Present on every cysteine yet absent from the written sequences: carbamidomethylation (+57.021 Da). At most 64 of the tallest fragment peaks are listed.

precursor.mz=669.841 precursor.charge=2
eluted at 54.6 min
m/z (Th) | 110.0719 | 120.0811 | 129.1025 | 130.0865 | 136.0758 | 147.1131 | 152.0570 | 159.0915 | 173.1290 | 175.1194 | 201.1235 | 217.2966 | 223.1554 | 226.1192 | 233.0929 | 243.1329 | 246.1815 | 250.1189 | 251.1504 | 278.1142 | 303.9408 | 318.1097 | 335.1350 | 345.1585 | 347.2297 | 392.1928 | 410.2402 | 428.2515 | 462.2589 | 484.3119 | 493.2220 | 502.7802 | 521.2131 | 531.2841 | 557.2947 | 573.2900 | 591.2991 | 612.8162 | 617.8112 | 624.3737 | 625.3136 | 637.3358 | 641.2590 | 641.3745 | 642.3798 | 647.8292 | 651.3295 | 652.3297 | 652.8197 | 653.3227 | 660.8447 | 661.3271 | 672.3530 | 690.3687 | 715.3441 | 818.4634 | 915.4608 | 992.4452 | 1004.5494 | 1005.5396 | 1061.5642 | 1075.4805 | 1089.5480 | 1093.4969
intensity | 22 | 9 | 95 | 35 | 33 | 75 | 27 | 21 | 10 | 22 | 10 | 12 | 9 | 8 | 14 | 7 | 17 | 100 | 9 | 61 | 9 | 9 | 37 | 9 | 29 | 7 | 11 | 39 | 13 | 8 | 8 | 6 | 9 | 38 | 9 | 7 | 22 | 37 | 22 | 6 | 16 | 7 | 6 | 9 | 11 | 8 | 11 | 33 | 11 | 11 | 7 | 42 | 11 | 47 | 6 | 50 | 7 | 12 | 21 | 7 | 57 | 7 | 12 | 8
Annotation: y1 (147.1131); y2 (246.1815); y3 (347.2297); y4 (462.2589); y5 (591.2991); y6 (690.3687); y7 (818.4634); y8 (1004.5494); y8²⁺ (502.7802); y9 (1061.5642); y9²⁺ (531.2841); y10²⁺ (612.8162); b2 (278.1142); b3 (335.1350); b4 (521.2131); b8 (992.4452); b9 (1093.4969); y1-H2O (129.1025); y1-NH3 (130.0865); y5-H2O (573.2900); y6-H2O (672.3530); b3-NH3 (318.1097); b9-H2O (1075.4805); a2 (250.1189); a4 (493.2220); precursor-NH3²⁺ (661.3271); int. TV-CO (173.1290); int. TV (201.1235); imm. Y (136.0758); imm. W (159.0915)
Suggested sequence: NYGWKVEDTVK
Estimated confidence: 0.99
Chemical formula: C61H91N15O19; Backbone bonds with an ion: 10 of 10; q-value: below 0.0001; Residues the ladder does not order: none

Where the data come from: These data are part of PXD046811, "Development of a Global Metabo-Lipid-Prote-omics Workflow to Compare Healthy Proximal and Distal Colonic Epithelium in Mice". Biological source: Mus musculus. Proximal and distal colonic epithelium of healthy wild-type mice were compared using a combined metabolomics, lipidomics and proteomics workflow. Each colon region was sampled from four mice in three biopsies each. The proteomics data are label-free. Sample conditions: genotype: wild type; health: healthy. Enzymatic digestion was performed using trypsin. Tandem mass spectra were obtained on Q Exactive HF-X by means of HCD fragmentation.